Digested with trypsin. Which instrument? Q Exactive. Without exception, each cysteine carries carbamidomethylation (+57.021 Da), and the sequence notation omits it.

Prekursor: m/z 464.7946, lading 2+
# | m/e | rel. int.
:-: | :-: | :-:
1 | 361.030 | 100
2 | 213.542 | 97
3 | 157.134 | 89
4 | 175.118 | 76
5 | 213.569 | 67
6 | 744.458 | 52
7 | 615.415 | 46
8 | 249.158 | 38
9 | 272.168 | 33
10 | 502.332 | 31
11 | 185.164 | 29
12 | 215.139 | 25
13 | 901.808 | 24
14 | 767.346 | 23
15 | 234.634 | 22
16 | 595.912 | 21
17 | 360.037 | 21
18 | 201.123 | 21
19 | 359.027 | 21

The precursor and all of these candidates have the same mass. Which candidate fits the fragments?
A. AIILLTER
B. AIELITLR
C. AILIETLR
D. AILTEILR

(B)
Ion matches (b and y): 2 for A, 4 for B, 2 for C and 2 for D.

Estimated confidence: 99%
Fragment annotation: a_2 at 157.134 | y_1 at 175.118 | y_4 at 502.332 | y_5 at 615.415 | y_6 at 744.458